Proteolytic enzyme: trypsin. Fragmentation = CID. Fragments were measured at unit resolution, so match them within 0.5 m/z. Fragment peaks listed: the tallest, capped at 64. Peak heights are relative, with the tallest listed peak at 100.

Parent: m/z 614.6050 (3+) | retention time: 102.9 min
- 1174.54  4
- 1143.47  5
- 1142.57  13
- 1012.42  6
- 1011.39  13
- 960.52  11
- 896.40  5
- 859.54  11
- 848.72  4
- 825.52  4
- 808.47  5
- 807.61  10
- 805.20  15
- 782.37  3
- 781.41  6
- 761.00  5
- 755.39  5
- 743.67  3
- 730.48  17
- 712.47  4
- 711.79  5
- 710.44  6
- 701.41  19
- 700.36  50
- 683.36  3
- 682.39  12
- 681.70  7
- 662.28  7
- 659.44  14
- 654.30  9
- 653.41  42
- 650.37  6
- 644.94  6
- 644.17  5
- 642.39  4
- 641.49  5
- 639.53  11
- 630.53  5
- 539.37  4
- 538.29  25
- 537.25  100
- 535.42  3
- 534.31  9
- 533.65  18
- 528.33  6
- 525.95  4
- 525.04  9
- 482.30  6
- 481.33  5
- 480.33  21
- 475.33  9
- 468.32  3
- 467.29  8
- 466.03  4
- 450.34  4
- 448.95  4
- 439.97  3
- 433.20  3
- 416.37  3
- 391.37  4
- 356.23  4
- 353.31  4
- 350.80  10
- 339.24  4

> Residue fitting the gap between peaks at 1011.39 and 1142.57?
The distance between the peaks is 131.18, which fits the residue mass of methionine (M), 131.04.

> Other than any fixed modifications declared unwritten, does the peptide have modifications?
No, none.

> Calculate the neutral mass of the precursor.
The m/z less the proton mass (1.00728), all multiplied by 3, is 1840.793 Da.

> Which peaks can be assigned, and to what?
480.33 (y4), 537.25 (y5), 700.36 (y6), 350.80 (y6²⁺), 650.37 (b7), 781.41 (b8), 391.37 (b8²⁺), 896.40 (b9), 1011.39 (b10), 1142.57 (b11), 653.41 (b12²⁺), 710.44 (b14²⁺), 761.00 (b15²⁺), 481.33 (y4 iso1), 538.29 (y5 iso1), 701.41 (y6 iso1), 782.37 (b8 iso1), 1012.42 (b10 iso1), 1143.47 (b11 iso1)

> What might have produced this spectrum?
GGDHVIAMDDMYGGTFR (very strong, 99%)

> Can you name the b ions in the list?
b7, b8, b9, b10, b11, b12, b14 and b15.